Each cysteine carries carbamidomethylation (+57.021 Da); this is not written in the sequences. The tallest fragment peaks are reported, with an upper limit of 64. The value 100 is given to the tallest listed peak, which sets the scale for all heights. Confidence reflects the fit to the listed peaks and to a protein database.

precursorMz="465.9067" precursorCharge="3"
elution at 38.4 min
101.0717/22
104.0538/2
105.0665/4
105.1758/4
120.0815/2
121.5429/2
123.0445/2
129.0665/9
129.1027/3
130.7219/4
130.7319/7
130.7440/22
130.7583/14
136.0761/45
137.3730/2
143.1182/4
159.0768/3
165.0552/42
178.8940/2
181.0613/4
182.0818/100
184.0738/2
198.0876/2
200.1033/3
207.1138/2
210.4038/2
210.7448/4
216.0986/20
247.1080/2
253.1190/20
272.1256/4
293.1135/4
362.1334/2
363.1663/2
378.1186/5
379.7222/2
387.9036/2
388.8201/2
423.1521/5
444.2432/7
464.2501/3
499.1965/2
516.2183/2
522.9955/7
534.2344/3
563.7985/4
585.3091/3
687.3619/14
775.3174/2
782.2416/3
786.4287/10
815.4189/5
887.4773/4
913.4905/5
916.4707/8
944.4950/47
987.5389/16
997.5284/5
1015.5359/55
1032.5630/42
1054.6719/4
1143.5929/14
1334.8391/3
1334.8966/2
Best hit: RKMVGDVTGAQAY
Match confidence: firm, 99%
Could also be: none
Modified residues: none
Elemental formula: C59H98N18O19S
Monoisotopic mass: 1394.6976 Da
Cleavages seen: 7 of 12
Observed mass: 1394.698 Da
Fragment annotation: imm. Q 101.0717, imm. M 104.0538, internal GA 129.0665, imm. Y 136.0761, internal TG 159.0768, y1 182.0818, internal AQ 200.1033, y2 253.1190, internal VGD 272.1256, y3-H2O 363.1663, b8++ 444.2432, b6 687.3619, b7 786.4287, b8 887.4773, b9 944.4950, a10 987.5389, b10-H2O 997.5284, b10 1015.5359, b11 1143.5929

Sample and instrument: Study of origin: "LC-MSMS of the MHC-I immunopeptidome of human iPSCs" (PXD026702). The sample comes from Homo sapiens. The study profiles MHC class I-presented peptides of human induced pluripotent stem cells to find pluripotency-associated peptides that could serve as shared tumor-specific antigens. Three iPSC lines were analysed either untreated or after interferon gamma treatment to raise MHC-I levels, each in two technical injections. Proteolytic digestion was not part of the sample preparation. Spectrometer: Q Exactive HF.